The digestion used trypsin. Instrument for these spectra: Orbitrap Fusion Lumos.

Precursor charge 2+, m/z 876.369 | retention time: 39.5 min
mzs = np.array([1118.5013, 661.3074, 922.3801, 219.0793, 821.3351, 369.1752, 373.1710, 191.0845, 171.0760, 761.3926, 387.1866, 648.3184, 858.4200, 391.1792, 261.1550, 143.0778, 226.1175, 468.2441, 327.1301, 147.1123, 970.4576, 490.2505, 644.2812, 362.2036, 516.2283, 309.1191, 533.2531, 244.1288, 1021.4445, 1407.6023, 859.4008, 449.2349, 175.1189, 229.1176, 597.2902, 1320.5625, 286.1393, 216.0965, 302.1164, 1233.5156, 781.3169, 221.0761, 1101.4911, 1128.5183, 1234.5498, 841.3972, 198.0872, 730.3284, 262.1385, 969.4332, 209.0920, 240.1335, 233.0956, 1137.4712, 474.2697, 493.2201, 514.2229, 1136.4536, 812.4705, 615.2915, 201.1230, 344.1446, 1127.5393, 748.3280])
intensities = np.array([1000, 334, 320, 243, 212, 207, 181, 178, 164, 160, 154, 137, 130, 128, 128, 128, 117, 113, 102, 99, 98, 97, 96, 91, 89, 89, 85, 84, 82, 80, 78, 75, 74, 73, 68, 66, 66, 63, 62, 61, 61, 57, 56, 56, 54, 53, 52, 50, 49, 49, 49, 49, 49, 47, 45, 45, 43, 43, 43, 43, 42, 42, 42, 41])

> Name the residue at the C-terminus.
Arginine, R.

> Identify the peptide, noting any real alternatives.
ESQSSDPVTC[+57.0215]PAC[+57.0215]GTR - almost certain, 99%

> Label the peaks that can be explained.
175.1189 [y1], 327.1301 [b3-H2O], 493.2201 [y4], 644.2812 [y6-NH3], 661.3074 [y6], 821.3351 [y7], 922.3801 [y8], 1021.4445 [y9], 1101.4911 [y10-NH3], 1118.5013 [y10], 1233.5156 [y11], 1320.5625 [y12], 1407.6023 [y13]

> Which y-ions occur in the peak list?
y1, y4, y6, y7, y8, y9, y10, y11, y12 and y13.

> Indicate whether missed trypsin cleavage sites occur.
None.

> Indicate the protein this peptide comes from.
E3 ubiquitin-protein ligase MARCHF5 (g.24160, A0A1B6GUF5, Cuerna arida), residues 52 to 67.